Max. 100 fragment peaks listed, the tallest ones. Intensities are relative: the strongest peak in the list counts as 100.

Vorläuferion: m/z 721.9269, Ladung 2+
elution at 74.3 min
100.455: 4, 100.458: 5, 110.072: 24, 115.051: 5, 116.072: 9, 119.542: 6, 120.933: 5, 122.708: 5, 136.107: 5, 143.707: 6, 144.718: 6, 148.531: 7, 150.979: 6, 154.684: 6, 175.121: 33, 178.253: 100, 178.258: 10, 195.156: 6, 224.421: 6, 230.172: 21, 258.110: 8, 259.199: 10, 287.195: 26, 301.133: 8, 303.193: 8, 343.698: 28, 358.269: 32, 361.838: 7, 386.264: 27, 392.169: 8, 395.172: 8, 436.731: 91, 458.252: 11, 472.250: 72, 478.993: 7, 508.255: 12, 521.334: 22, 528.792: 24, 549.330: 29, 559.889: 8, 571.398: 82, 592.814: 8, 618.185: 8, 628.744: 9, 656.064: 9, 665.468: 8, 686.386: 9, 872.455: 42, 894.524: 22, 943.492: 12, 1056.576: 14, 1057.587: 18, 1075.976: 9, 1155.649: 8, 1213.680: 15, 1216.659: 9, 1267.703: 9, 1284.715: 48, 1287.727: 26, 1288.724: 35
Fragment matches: 175.121 -> y1, 571.398 -> y5, 894.524 -> y8, 1057.587 -> y9, 287.195 -> b1, 386.264 -> b2, 549.330 -> b3, 686.386 -> b4, 872.455 -> b6, 436.731 -> b6^2, 943.492 -> b7, 472.250 -> b7^2, 1056.576 -> b8, 528.792 -> b8^2, 1155.649 -> b9, 259.199 -> a1, 358.269 -> a2, 521.334 -> a3, 258.110 -> internal ADA, 301.133 -> internal YH, 395.172 -> internal HADA, 110.072 -> imm. H, 230.172 -> cleaved tag
Sequences that fit:
1. [+229.1629]-GVYHADALVIR (confident)
Modifications: a TMT 6/10/11-plex tag on the N-terminus
Calculated monoisotopic mass: 1441.8244 Da
Precursor error: +10.3 ppm
Backbone bonds with an ion: 9 of 10
Observed mass: 1441.839 Da
Order taken from the database: A5-D6

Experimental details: The sample under study is from Desulfitobacterium hafniense DCB-2. Experimental condition: strain: DCB-2; material: cells; extract: OFF-Gel peptide fraction; fraction: 10. Peptides were generated by digestion with trypsin. Instrument: Orbitrap Fusion Lumos (fragmentation by HCD).